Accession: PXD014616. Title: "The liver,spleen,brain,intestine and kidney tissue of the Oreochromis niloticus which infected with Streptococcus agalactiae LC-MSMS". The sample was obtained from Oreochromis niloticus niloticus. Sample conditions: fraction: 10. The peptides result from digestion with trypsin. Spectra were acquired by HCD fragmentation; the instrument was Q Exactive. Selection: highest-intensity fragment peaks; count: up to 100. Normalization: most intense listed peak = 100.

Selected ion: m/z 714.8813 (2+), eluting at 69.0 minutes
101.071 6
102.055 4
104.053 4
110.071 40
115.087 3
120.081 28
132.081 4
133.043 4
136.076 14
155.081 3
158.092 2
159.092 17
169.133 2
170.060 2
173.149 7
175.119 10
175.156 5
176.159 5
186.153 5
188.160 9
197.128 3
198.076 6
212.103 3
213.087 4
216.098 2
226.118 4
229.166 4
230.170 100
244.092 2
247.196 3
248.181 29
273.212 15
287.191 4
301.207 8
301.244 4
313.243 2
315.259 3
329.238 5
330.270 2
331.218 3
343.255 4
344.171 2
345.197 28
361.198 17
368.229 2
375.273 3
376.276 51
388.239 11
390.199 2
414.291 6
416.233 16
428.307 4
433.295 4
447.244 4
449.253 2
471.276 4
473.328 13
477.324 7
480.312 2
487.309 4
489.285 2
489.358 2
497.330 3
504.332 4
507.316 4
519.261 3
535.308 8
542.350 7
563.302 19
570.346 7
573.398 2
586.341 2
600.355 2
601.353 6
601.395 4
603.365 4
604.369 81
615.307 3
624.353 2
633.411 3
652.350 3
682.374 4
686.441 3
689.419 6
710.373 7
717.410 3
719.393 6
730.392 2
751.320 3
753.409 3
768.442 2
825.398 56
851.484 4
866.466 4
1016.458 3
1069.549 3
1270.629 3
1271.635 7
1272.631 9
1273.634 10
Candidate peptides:
1. (+229.16)-DAFFDPMK(+229.16) - 0.99
Formula: C61[13C]8H103N11[15N]2O17S
Calculated monoisotopic mass: 1427.7525 Da
Precursor mass error: -3.1 ppm
Explained intensity: 49%
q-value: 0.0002
Protein: Integrin subunit alpha 1 (ITGA1, A0A669F7F4)
Position in protein: 418-425
Residues the ladder does not order: none
Marked peaks: 104.053 [imm(M)], 120.081 [imm(F)], 230.170 [intact tag], 345.197 [b1], 376.276 [y1], 388.239 [a2], 416.233 [b2], 507.316 [y2], 535.308 [a3], 563.302 [b3], 604.369 [y3], 682.374 [a4], 710.373 [b4], 719.393 [y4], 825.398 [b5], 866.466 [y5]